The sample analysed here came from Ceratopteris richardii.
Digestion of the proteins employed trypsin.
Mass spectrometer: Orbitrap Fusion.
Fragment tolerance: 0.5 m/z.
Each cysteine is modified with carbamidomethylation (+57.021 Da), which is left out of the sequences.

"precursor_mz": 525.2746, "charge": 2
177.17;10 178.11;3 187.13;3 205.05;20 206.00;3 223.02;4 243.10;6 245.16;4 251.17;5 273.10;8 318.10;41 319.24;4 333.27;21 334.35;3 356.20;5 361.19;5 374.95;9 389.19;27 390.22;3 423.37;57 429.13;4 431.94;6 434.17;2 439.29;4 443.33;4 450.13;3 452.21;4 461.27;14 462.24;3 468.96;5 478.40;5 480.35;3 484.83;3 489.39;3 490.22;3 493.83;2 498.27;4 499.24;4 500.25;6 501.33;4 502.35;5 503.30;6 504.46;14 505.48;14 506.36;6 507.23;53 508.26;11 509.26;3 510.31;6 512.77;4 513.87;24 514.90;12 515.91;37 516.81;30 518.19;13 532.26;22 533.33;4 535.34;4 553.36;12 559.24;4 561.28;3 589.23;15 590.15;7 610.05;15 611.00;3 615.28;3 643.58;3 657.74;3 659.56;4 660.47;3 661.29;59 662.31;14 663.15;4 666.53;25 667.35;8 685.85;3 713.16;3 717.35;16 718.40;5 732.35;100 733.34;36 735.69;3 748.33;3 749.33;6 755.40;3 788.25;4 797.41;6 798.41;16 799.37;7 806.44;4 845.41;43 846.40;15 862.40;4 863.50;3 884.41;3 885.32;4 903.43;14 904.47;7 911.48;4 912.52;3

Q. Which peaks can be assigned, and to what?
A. {"y2": 333.27, "y3": 461.27, "y4": 532.26, "y5": 661.29, "y6": 732.35, "y7": 845.41, "y7(2+)": 423.37, "b2": 205.05, "b3": 318.10, "b4": 389.19, "b5": 518.19, "b6": 589.23, "b7": 717.35, "b8": 903.43, "b2-H2O": 187.13, "b5-H2O": 500.25, "a2": 177.17, "precursor-H2O(2+)": 515.91, "b4 13C": 390.22, "y3 13C": 462.24, "y4 13C": 533.33, "b6 13C": 590.15, "y5 13C": 662.31, "b7 13C": 718.40, "y6 13C": 733.34, "y7 13C": 846.40, "b8 13C": 904.47}

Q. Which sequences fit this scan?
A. GFLAEAQWK - near certain, 99%

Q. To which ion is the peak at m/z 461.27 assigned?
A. The ion y3 gives the peak at m/z 461.27; it corresponds to the last 3 residues (QWK), charge 1+.

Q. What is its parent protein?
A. Uncharacterized protein (KP509_02G069000, A0A8T2V6X2), residues 411 to 419.